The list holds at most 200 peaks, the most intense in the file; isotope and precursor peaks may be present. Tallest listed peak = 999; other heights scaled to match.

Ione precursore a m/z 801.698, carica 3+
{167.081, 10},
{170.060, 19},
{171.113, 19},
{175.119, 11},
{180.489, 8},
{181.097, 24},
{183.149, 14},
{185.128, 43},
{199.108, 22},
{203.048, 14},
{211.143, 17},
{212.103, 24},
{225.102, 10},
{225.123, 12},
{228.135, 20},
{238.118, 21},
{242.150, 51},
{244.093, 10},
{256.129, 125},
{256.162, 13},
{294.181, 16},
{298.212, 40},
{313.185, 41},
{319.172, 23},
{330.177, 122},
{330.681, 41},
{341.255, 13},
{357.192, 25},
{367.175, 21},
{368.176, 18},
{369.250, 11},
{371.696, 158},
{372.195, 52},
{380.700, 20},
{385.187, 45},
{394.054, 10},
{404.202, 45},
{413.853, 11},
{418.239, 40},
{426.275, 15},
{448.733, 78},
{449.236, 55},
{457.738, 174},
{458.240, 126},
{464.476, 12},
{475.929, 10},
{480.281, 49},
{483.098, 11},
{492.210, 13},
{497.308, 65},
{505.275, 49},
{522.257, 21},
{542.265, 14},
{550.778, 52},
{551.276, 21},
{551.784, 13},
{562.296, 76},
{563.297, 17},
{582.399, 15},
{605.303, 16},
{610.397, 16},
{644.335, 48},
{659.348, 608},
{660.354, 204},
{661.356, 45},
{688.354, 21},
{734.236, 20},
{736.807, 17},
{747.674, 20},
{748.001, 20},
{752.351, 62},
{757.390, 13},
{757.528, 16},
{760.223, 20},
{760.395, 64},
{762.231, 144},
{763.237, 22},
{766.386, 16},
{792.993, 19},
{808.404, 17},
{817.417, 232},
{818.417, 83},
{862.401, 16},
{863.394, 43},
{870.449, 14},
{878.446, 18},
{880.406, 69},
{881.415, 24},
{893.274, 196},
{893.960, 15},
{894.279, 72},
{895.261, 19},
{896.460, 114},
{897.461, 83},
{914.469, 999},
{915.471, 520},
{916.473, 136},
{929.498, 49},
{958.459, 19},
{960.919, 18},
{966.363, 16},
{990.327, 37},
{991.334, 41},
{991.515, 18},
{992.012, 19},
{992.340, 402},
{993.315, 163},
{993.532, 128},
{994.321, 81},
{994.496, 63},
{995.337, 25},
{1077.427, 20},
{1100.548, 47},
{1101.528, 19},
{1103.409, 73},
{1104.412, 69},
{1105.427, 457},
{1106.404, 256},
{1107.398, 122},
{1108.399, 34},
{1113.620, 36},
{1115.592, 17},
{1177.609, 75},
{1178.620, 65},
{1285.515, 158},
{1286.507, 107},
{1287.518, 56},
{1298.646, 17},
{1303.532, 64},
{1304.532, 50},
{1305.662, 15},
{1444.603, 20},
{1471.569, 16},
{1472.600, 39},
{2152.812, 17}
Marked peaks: y1 +R (175.119), y3 +SG (319.172), y4 +V (418.239), y5 +S (505.275), y6 +G (562.296), y7 +P (659.348), y7^2+ (330.177), y8 +T (760.395), y8^2+ (380.700), y9 +G (817.417), y10 +P (914.469), y10^2+ (457.738), y11 +W (1100.548), y11^2+ (550.778), y13 +PT (1298.646), b1 +[Acetyl]-C[Carbamidomethyl] (203.048), b5 (762.231), b6 +M (893.274), b7 +V (992.340), b8 +L (1105.427), b10 +PT (1303.532), y8-H2O^2+ (371.696), y10-H2O (896.460), y10-H2O^2+ (448.733), y11-NH3^2+ (542.265), b10-H2O (1285.515), a5 (734.236), a8 (1077.427), int(PT-CO) (171.113), int(PT-H2O) (181.097), int(LP-CO) (183.149), int(PT) (199.108), int(LP) (211.143), int(PGT-H2O) (238.118), int(PGT) (256.129), int(PTW-H2O) (367.175), int(HMV) (368.176), int(PTW) (385.187), y7^2+ iso1 (330.681), y8-H2O^2+ iso1 (372.195), y10-H2O^2+ iso1 (449.236), y10^2+ iso1 (458.240), y11^2+ iso1 (551.276), y6 iso1 (563.297), y7 iso1 (660.354), y7 iso2 (661.356), b5 iso1 (763.237), y9 iso1 (818.417), b6 iso1 (894.279), y10-H2O iso1 (897.461), y10 iso1 (915.471), y10 iso2 (916.473), b10 iso1 (1304.532)
Likeliest peptide: [Acetyl]-C[Carbamidomethyl]DC[Carbamidomethyl]FHMVLPTWPGTPGSVSGR
Conf.: 99%
Mods: acetylation on the N-terminus, carbamidomethylation on C1 and carbamidomethylation on C3
Chemical formula: C104H155N29O31S3
Calculated monoisotopic mass: 2402.0606 Da
Explained intensity: 68%
Backbone bonds with an ion: 15 of 20
Protein: Protein AHNAK2 (AHNAK2, Q8IVF2)
Neutral mass: 2402.072 Da

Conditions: Sampled organism(s): Homo sapiens. The digestion used trypsin. Acquired with HCD fragmentation.